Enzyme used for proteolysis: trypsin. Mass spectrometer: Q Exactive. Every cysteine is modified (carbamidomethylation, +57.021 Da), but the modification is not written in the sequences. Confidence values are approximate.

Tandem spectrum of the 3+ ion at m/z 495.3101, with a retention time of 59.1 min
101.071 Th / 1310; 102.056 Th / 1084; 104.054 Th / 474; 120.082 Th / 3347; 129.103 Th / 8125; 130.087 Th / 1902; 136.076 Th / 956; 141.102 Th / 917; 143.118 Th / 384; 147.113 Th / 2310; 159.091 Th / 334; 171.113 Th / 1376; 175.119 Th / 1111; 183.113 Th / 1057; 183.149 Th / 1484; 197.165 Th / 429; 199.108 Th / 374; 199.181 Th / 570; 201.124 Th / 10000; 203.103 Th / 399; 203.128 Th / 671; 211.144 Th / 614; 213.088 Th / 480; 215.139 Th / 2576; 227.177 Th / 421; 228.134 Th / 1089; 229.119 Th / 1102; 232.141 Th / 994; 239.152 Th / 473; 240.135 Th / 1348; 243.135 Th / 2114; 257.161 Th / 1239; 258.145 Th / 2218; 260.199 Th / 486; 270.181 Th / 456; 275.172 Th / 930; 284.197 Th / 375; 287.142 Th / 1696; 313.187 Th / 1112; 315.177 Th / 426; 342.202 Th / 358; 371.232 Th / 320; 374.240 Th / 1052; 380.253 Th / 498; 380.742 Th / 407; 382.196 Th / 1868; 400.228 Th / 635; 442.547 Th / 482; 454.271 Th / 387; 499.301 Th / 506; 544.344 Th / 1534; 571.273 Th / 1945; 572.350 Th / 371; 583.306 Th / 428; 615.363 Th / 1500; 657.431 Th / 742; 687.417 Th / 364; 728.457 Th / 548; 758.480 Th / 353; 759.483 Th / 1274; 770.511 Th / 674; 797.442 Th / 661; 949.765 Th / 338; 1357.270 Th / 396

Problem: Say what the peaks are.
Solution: y1 +K 147.11, y2 +Q 275.17, y3 +V 374.24, y5 +GL 544.34, y6 +L 657.43, y7 +L 770.51, b2 +IE 243.14, b9++ 499.30, y1-H2O 129.10, y1-NH3 130.09, y2-H2O 257.16, y2-NH3 258.15, b5-H2O 583.31, a2 215.14, int GLV 270.18, int LLG 284.20, int EKL 371.23, immonium Q 101.07, immonium E 102.06

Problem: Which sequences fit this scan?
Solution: IETEKLLLGLVQK
P(correct): 99%

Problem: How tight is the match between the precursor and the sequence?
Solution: Expected m/z 495.3080; deviation +4.3 ppm.

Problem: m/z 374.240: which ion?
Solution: At m/z 374.240 the ion is y3, which denotes the last 3 residues (VQK), charge 1+.